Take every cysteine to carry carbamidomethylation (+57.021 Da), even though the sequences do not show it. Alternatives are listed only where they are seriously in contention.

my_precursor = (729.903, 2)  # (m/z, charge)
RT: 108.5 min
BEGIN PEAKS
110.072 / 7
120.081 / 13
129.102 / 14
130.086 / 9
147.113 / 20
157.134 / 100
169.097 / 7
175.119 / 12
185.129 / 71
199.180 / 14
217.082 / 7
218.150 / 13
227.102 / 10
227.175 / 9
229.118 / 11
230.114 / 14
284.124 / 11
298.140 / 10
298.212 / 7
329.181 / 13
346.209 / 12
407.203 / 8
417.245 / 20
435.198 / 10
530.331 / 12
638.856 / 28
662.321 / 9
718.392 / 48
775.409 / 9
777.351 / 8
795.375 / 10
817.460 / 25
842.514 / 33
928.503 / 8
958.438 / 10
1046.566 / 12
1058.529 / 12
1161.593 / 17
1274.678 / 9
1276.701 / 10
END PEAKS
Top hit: AILDTQVGMLAQAK
Reliability: 0.99
Also possible: none in contention
PTMs: none
Bonds covered: 10 of 13
From protein: Uncharacterized protein (CHLRE_02g145850v5, A8J0X0)
Taxon: Chlamydomonas reinhardtii
Measured neutral mass: 1457.791 Da
Stretches of unproven order: A1-I2, T5-Q6, G8-M9
Fragment annotation: y1 147.11, y2 218.15, y3 346.21, y4 417.25, y5 530.33, y7 718.39, y8 817.46, y10 1046.57, y11 1161.59, y12 1274.68, b2 185.13, b3 298.21, y1-H2O 129.10, y1-NH3 130.09, y3-NH3 329.18, a2 157.13, int IL-CO 199.18, int DT 217.08, int IL 227.18, int LD 229.12, int TQ 230.11

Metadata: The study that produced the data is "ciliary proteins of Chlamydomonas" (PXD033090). The sample material stems from Chlamydomonas reinhardtii. Experimental condition: strain: 21gr (CC-1690, mt+); genotype: wild type; material: cilia. Cleaved with trypsin. MS2 spectra: HCD, acquired on Q Exactive HF.